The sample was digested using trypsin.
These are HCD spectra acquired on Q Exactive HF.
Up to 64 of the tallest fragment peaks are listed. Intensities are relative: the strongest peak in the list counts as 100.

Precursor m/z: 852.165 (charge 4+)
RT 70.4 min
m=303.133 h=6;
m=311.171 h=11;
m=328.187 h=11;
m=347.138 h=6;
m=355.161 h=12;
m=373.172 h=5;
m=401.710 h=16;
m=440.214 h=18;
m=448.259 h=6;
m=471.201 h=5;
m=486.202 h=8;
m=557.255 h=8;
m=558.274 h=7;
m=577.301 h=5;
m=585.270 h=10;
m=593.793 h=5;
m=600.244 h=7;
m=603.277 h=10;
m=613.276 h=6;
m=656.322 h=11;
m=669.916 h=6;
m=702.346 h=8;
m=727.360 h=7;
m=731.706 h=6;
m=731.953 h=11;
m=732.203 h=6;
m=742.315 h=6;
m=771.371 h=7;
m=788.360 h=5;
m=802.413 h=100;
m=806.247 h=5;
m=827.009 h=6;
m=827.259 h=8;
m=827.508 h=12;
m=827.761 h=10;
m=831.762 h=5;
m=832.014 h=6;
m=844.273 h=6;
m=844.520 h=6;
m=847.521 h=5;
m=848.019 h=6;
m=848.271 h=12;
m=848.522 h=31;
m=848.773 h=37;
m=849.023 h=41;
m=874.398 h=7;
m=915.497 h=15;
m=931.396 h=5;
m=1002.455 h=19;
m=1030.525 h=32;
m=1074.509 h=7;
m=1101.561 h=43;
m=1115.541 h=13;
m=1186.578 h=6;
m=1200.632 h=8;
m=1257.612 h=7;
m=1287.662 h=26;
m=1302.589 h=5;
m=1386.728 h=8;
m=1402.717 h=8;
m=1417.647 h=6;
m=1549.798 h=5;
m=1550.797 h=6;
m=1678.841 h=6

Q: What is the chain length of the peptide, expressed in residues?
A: Number of residues: 31.

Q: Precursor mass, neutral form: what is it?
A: Taking the proton mass 1.00728 off the m/z and then multiplying by 4 gives 3404.631 Da.

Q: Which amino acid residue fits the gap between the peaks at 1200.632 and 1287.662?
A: The peaks are 87.030 apart, matching serine (S) with residue mass 87.032.

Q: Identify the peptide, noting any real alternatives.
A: DLVNDVAM(ox)QIAAC(cam)PNVEYVSVADIPQEMVAK (0.99)

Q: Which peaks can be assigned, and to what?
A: 311.17 (internal-PNV) | 328.19 (b3) | 347.14 (internal-AM(ox)Q) | 355.16 (internal-PQE) | 373.17 (internal-SVAD) | 401.71 (y7++) | 440.21 (internal-PNVE) | 448.26 (y4) | 471.20 (internal-C(cam)PNV) | 486.20 (internal-PQEM) | 557.26 (b5) | 577.30 (y5) | 585.27 (internal-PQEMV) | 603.28 (internal-PNVEY) | 656.32 (b6) | 702.35 (internal-PNVEYV) | 727.36 (b7) | 802.41 (y7) | 874.40 (b8) | 915.50 (y8) | 1002.46 (b9) | 1030.53 (y9) | 1101.56 (y10) | 1115.54 (b10) | 1186.58 (b11) | 1200.63 (y11) | 1257.61 (b12) | 1287.66 (y12) | 1386.73 (y13) | 1417.65 (b13) | 1549.80 (y14) | 1550.80 (y14 isotope) | 1678.84 (y15)